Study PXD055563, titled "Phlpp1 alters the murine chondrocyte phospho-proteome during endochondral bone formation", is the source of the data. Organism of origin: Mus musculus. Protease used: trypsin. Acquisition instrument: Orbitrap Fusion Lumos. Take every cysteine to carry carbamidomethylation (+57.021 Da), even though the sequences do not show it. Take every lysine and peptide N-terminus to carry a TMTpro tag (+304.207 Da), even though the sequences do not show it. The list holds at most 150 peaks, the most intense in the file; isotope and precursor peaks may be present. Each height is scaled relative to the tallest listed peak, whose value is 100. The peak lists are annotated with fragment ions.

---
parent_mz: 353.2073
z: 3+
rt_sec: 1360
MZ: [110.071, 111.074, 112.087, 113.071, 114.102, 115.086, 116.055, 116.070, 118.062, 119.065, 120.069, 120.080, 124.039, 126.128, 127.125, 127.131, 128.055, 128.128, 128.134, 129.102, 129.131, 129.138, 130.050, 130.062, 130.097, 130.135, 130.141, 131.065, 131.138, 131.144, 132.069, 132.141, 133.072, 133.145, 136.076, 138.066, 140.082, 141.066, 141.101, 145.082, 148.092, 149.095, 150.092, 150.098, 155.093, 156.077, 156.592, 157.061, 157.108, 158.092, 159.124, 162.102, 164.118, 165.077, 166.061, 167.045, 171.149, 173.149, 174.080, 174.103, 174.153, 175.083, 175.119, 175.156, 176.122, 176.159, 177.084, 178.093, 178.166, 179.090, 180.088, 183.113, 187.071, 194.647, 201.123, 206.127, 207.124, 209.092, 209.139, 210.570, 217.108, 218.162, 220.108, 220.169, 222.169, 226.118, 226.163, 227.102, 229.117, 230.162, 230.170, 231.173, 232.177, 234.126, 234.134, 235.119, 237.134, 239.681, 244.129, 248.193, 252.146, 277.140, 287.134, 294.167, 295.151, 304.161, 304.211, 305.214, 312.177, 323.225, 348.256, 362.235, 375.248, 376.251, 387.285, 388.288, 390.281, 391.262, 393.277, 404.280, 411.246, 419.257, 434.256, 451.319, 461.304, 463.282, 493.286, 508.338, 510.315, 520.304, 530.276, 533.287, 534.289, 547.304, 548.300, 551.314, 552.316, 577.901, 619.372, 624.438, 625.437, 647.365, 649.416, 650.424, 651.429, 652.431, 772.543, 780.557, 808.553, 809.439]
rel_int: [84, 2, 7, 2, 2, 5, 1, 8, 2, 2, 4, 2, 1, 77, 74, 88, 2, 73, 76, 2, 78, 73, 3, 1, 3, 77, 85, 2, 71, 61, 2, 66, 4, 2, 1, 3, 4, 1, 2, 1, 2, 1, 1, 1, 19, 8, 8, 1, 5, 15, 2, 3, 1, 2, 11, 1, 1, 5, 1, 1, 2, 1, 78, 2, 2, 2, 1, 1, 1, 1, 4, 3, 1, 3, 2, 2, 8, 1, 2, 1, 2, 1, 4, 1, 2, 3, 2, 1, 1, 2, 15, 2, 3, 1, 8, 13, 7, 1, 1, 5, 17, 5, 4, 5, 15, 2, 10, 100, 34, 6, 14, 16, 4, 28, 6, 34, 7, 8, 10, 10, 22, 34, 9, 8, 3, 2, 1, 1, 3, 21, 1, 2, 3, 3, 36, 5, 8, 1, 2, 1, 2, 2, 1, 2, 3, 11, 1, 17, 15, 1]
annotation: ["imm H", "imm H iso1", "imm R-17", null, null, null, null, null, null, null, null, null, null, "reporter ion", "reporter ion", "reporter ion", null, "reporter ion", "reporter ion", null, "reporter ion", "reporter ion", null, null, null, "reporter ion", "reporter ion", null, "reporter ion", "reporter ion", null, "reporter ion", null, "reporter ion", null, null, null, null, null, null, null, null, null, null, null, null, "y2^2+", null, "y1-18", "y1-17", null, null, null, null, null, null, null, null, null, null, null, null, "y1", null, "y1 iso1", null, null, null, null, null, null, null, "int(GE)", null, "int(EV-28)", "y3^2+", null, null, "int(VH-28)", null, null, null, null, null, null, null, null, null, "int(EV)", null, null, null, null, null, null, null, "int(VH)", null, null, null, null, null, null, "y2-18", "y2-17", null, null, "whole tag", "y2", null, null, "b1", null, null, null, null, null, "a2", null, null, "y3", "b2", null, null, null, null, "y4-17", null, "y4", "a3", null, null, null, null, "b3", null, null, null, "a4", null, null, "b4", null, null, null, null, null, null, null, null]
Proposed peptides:
1. GGEVVHR, 99%
Modifications: only the fixed ones; Formula: C39[13C]7H77N13[15N]2O13; Calculated mass: 1056.6001 Da; Share of listed intensity explained: 75%; Bond coverage: 6 of 6; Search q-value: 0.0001; Species: Mus musculus; Residues the ladder does not order: none